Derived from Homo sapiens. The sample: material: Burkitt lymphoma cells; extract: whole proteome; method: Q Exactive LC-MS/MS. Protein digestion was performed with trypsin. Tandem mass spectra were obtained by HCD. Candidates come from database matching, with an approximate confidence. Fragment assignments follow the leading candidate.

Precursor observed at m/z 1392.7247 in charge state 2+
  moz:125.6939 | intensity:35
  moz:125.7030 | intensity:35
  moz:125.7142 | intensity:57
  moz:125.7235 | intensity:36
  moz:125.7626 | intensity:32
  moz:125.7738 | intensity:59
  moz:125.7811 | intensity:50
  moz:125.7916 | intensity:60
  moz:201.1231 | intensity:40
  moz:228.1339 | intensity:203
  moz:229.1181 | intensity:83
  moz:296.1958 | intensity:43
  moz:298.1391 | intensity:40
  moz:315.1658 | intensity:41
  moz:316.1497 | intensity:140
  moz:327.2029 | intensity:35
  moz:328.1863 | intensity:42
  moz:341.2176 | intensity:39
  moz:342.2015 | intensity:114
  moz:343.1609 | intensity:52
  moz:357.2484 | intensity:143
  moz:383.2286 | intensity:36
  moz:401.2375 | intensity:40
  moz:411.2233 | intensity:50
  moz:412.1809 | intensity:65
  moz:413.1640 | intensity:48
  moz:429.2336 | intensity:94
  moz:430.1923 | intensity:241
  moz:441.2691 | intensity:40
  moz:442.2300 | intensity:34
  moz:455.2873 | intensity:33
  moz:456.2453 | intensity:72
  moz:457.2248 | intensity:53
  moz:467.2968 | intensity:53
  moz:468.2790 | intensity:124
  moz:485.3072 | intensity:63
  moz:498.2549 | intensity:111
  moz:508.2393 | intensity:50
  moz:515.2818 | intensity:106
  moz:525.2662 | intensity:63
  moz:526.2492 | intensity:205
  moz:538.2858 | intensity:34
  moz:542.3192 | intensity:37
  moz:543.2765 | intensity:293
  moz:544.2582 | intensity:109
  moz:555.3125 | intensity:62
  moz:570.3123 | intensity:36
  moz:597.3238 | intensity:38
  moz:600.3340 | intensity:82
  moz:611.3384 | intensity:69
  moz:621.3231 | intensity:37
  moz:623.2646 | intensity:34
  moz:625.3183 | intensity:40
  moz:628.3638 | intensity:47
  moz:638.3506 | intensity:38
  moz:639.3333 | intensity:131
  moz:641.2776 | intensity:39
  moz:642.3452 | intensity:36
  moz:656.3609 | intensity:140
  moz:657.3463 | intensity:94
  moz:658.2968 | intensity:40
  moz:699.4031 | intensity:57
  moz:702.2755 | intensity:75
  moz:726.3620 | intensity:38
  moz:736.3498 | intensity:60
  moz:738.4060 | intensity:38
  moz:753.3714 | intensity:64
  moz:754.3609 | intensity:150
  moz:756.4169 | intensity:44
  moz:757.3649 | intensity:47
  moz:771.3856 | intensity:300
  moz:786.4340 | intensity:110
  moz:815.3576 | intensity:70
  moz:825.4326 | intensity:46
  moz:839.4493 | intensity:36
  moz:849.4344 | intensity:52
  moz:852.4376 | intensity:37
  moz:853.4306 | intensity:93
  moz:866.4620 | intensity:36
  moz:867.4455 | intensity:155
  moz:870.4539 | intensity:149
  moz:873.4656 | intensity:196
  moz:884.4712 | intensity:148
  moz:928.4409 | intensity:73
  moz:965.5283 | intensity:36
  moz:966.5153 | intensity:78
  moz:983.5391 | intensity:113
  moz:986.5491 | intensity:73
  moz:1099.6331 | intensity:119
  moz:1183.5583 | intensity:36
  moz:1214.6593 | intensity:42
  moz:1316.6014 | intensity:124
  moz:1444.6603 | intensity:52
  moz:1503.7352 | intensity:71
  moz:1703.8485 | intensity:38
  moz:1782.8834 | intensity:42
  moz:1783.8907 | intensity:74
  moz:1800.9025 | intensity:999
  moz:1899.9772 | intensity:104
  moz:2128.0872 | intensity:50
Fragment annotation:
ion	m/z
y3 +PLK	357.2484
y4 +Q	485.3072
y5 +D	600.3340
y6 +V	699.4031
y7 +S	786.4340
y8 +S	873.4656
y9 +L	986.5491
y10 +L	1099.6331
y11 +D	1214.6593
y13 +C(+57.02)E	1503.7352
y15 +SL	1703.8485
y16 +P	1800.9025
y17 +V	1899.9772
y19 +DL	2128.0872
b2 +NL	228.1339
b3 +S	315.1658
b4 +D	430.1923
b5 +L	543.2765
b6 +I	656.3609
b7 +D	771.3856
b8 +L	884.4712
b9 +V	983.5391
y4-H2O	467.2968
y4-NH3	468.2790
y16-H2O	1782.8834
y16-NH3	1783.8907
b3-NH3	298.1391
b4-H2O	412.1809
b4-NH3	413.1640
b5-H2O	525.2662
b5-NH3	526.2492
b6-H2O	638.3506
b6-NH3	639.3333
b7-H2O	753.3714
b7-NH3	754.3609
b8-H2O	866.4620
b8-NH3	867.4455
b9-H2O	965.5283
b9-NH3	966.5153
a5	515.2818
a6	628.3638
int(LS)	201.1231
int(DL)	229.1181
int(LSD)	316.1497
int(DLV)	328.1863
int(DLI)	342.2015
int(VDQ)	343.1609
int(LLSS)	401.2375
int(LSDL)	429.2336
int(IDLV)	441.2691
int(LIDL)	455.2873
int(DLID)	457.2248
int(PSLC(+57.02)ED)	702.2755
Plausible peptides:
#1 NLSDLIDLVPSLC(+57.02)EDLLSSVDQPLK with an M+1 precursor (prob. 90%)
Modifications: carbamidomethylation on C13; Chemical formula: C121H203N29O43S; Calculated mass: 2782.4310 Da; Intensity explained: 70%; Bond coverage: 19 of 24; Taxon: Homo sapiens; Residues whose order the peaks leave open: N1-L2, S11-L12, C13-E14, P23-K25